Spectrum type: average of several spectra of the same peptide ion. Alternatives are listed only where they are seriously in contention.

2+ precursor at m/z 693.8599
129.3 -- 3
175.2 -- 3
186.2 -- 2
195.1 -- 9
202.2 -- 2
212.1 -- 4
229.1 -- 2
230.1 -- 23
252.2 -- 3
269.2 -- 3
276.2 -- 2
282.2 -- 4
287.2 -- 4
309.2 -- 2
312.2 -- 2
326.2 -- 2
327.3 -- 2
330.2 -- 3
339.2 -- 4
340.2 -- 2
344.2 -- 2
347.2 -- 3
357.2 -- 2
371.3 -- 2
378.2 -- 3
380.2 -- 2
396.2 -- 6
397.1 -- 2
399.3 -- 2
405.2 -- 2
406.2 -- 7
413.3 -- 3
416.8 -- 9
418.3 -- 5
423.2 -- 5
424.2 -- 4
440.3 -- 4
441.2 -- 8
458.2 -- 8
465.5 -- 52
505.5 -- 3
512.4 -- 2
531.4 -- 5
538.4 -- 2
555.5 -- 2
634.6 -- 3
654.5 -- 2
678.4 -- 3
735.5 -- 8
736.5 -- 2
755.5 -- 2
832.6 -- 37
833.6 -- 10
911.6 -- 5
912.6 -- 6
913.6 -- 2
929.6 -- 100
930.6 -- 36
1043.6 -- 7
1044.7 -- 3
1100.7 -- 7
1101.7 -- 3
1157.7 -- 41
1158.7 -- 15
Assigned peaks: 175.2 = y1, 276.2 = y2, 347.2 = y3, 418.3 = y4, 531.4 = y5, 678.4 = y6, 735.5 = y7, 832.6 = y8, 416.8 = y8^2+, 929.6 = y9, 465.5 = y9^2+, 1043.6 = y10, 1100.7 = y11, 1157.7 = y12, 230.1 = b2, 287.2 = b3, 344.2 = b4, 458.2 = b5, 555.5 = b6, 330.2 = y3-17, 911.6 = y9-18, 912.6 = y9-17, 212.1 = b2-18, 269.2 = b3-18, 326.2 = b4-18, 327.3 = b4-17, 440.3 = b5-18, 441.2 = b5-17, 538.4 = b6-17, 202.2 = a2, 736.5 = y7 isotope, 833.6 = y8 isotope, 913.6 = y9-17 isotope, 930.6 = y9 isotope, 1044.7 = y10 isotope, 1101.7 = y11 isotope, 1158.7 = y12 isotope
Leading candidate: TQGGNPPGFLAATR
Match probability: 99%
Could also be: none
Mods: none; Theoretical neutral mass: 1385.7052 Da; Share of listed intensity explained: 84%; Residues whose order the peaks leave open: T1-Q2

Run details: Origin (species): Zea mays. Fragmentation technique: HCD. Fragment tolerance: 0.5 m/z.